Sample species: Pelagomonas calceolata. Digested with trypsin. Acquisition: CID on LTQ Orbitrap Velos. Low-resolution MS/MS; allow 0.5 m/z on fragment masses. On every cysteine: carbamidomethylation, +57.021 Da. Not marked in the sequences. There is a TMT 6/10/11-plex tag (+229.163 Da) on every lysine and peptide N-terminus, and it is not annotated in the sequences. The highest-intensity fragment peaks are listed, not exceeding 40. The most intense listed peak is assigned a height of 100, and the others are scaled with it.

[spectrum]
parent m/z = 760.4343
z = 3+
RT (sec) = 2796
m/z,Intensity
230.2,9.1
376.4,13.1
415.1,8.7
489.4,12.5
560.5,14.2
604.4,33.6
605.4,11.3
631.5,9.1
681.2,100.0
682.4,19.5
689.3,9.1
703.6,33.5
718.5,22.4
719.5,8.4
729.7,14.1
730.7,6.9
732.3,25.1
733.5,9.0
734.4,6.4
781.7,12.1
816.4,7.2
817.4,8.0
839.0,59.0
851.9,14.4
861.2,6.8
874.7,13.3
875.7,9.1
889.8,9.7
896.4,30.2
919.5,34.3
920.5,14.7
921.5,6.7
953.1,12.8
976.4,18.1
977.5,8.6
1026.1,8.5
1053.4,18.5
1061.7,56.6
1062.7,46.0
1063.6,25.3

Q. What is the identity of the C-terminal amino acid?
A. K, lysine.

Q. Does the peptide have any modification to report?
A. No.

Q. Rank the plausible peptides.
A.
1. VCDVTDKEGVSAAIK: secure

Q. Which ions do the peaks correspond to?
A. 376.4 y1 | 489.4 b2 or y2 | 560.5 y3 | 604.4 b3 | 605.4 b3 13C | 631.5 y4 | 681.2 y9++ | 703.6 b8++ | 718.5 y5 | 719.5 y5 13C | 729.7 y10-H2O++ | 732.3 b9++ | 781.7 b10++ | 839.0 y12++ | 874.7 y7 | 875.7 y7 13C | 896.4 y13++ or b13++ | 919.5 b6 | 920.5 b6 13C | 976.4 y14++

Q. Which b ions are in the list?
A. b3, b6, b8, b9 and b10.

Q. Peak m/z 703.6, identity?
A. That's b8++ at m/z 703.6, in other words the first 8 residues (VCDVTDKE), charge 2+.

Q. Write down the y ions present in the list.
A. y1, y3, y4, y5, y7, y9, y12 and y14.